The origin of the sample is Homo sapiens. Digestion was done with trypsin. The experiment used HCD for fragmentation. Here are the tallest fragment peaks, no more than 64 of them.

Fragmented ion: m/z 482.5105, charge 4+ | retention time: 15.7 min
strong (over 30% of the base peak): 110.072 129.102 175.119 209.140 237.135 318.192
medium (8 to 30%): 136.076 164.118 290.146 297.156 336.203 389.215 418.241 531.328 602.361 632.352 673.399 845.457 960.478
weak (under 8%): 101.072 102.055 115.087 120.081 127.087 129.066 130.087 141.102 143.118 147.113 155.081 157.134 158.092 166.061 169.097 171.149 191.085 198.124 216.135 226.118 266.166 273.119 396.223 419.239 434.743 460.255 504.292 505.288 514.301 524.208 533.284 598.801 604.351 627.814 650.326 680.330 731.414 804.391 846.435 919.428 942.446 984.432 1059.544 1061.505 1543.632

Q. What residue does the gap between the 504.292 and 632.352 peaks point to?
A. The gap equals 128.060 and corresponds to glutamine (Q), which has a residue mass of 128.059.

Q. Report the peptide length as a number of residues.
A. The peptide is 18 residues long.

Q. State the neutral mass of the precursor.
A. Subtract 1.00728 from the m/z and multiply the result by 4: 1926.013 Da.

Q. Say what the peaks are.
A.
110.07: immonium H
209.14: a2
175.12: y1
237.14: b2
318.19: b3-H2O
418.24: y3
290.15: y2
531.33: y4
297.16: internal-PAQ
336.20: b3
960.48: y9
632.35: b6
602.36: y5
673.40: y6
533.28: internal-PAQVH
396.22: internal-VPAQ
731.41: b7
266.17: y4++
101.07: immonium Q
1059.54: y10
273.12: y2-NH3
598.80: y11++
504.29: b5
141.10: internal-PA-CO
434.74: b8++
158.09: y1-NH3
169.10: internal-PA
514.30: y4-NH3
627.81: b12++

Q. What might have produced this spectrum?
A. HVVPAQVHVN(deam)GDAALKDR (prob. 0.99)

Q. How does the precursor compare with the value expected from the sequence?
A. Using the theoretical m/z of 482.5091, one obtains an error of +3.0 ppm.

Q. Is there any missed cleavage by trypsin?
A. 1 in total, after K16.